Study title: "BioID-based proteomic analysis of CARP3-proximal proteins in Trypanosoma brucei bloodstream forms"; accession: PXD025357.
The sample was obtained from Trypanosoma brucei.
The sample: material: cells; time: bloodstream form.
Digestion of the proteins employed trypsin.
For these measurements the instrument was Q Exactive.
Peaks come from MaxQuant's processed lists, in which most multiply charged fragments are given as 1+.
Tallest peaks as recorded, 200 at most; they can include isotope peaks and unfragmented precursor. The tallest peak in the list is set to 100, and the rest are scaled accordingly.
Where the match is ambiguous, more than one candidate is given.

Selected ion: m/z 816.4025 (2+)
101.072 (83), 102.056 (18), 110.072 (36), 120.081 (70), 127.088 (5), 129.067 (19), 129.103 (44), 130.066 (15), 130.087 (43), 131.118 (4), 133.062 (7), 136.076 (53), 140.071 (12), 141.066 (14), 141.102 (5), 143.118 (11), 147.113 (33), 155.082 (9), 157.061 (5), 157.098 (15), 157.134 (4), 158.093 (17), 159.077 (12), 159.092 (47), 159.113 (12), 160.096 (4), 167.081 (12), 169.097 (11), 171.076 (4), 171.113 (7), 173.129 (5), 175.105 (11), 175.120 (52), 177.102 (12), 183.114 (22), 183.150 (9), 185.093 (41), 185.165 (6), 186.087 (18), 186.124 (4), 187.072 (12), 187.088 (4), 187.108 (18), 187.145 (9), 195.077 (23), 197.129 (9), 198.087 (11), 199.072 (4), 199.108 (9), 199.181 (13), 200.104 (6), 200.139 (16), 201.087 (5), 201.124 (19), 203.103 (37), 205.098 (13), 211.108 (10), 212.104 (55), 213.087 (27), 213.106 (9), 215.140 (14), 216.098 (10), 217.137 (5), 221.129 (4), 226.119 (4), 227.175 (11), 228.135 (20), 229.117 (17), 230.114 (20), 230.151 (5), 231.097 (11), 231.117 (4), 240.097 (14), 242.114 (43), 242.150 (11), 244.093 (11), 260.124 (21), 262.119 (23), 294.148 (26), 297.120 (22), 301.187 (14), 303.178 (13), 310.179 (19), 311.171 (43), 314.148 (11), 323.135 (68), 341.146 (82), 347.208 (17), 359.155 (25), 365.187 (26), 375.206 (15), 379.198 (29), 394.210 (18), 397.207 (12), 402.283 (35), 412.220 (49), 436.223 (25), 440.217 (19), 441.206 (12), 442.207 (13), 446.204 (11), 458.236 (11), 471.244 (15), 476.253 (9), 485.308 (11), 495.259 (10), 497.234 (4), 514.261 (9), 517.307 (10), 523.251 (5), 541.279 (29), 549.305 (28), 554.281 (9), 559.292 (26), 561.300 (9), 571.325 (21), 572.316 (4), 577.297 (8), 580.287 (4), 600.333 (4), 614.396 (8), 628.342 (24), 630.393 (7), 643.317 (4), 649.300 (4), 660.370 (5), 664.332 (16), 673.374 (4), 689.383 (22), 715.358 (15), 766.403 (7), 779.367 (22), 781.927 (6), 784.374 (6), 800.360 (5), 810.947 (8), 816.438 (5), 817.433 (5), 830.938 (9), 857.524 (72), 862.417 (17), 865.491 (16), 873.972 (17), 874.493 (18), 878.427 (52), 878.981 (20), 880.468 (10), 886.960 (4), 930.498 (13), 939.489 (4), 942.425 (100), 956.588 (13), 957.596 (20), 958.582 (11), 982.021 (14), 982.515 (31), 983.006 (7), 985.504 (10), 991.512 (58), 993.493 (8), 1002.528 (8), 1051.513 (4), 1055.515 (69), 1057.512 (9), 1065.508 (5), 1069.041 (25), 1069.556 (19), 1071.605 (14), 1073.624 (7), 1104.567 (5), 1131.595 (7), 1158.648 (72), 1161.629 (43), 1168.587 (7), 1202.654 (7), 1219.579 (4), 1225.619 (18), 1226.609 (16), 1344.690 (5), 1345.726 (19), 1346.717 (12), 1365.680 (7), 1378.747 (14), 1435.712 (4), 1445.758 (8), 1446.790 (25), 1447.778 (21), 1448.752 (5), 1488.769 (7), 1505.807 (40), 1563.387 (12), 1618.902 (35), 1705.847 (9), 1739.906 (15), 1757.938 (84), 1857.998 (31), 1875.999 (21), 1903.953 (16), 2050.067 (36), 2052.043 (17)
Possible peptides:
1) TTGFGLIYDDLAAM[Oxidation]K	99%
Monoisotopic mass: 1630.7913 Da | Mass error: -0.5 ppm | Explained intensity: 27% | Bond coverage: 13 of 14 | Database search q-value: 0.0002 | Protein: 40S ribosomal protein S24 (Tb10.6k15.3340, Q38AM9) | Species: Trypanosoma brucei | Order not fixed by the main ion series: none
Peaks accounted for:
147.113  y(1)+
294.148  y(2)+
365.187  y(3)+
436.223  y(4)+
549.305  y(5)+
664.332  y(6)+
779.367  y(7)+
942.425  y(8)+
1055.515  y(9)+
1168.587  y(10)+
1225.619  y(11)+
715.358  y(13)++
203.103  b(2)+
260.124  b(3)+
577.297  b(6)+
129.103  y(1)-H2O+
130.087  y(1)-NH3+
230.151  y(2)-CH4SO+
301.187  y(3)-CH4SO+
485.308  y(5)-CH4SO+
600.333  y(6)-CH4SO+
878.427  y(8)-CH4SO+
991.512  y(9)-CH4SO+
185.093  b(2)-H2O+
242.114  b(3)-H2O+
446.204  b(5)-H2O+
559.292  b(6)-H2O+
175.105  a(2)+
262.119  int(GFG)
375.206  int(GFGL)
120.081  imm F
136.076  imm Y